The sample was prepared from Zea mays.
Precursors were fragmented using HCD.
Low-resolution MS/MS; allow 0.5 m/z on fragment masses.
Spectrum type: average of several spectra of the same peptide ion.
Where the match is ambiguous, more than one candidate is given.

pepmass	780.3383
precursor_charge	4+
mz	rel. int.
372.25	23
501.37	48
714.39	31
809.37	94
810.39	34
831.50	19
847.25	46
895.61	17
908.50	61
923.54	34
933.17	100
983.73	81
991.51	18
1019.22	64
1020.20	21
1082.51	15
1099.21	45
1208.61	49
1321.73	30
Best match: HC[Carbamidomethyl]SYTC[Carbamidomethyl]IC[Carbamidomethyl]ATGDNSAVLHYGHAAAPNDR [0.90]
Formula: C128H192N42O44S3 | Calculated monoisotopic mass: 3117.3240 Da | Cleavages seen: 11 of 27 | Residues the ladder does not order: H1-C6, G11-D12, N13-V16, H18-Y19, G20-H21, P25-R28
Fragment annotation: 501.37 [y4], 714.39 [y7], 908.50 [y9], 1208.61 [y11], 1321.73 [y12], 847.25 [y16 2+], 933.17 [y18 2+], 983.73 [y19 2+], 1019.22 [y20 2+], 1099.21 [y21 2+], 809.37 [b6], 1082.51 [b8], 895.61 [y17-H2O 2+], 810.39 [b6 iso1]